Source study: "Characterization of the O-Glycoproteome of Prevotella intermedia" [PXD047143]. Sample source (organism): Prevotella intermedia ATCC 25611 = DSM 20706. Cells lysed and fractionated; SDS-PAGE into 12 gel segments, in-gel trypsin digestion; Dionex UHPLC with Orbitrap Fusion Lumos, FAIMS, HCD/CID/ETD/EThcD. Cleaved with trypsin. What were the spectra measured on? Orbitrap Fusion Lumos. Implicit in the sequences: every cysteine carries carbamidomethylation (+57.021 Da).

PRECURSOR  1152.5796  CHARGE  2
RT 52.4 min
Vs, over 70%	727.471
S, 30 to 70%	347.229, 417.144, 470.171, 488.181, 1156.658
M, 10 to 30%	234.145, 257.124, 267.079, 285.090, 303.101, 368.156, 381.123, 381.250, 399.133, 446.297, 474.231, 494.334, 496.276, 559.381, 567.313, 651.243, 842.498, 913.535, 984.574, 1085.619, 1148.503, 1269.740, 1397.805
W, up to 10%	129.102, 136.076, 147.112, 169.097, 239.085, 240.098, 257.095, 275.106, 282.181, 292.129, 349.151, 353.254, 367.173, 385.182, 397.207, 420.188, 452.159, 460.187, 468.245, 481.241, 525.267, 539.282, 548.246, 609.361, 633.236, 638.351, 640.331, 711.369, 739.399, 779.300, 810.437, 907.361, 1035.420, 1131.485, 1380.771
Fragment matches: y1 (147.112), y2 (234.145), y3 (347.229), y4 (446.297), y5 (559.381), y7 (727.471), y8 (842.498), y9 (913.535), y10 (984.574), y11 (1085.619), y12 (1156.658), y13 (1269.740), y14 (1397.805), b2 (303.101), b3 (417.144), b4 (488.181), b5 (651.243), b6 (779.300), b7 (907.361), b8 (1035.420), b9 (1148.503), y1-H2O (129.102), y14-NH3 (1380.771), b2-H2O (285.090), b3-H2O (399.133), b4-H2O (470.171), b5-H2O (633.236), b9-NH3 (1131.485), a2 (275.106), a4 (460.187), internal PA (169.097), internal QQ (257.124), internal PAL (282.181), internal YQ (292.129), internal NAY (349.151), internal PALV (381.250), internal QQQ (385.182), internal DPAL (397.207), internal YQQ (420.188), internal PALVI (494.334), internal YQQQ (548.246), imm(Y) (136.076)
Call: (+42.01)-EMNAYQQQLATAADPALVISK (confidence 0.85) or other (confidence 0.15)
Modifications: acetylation on the N-terminus; Chemical formula: C100H162N26O34S; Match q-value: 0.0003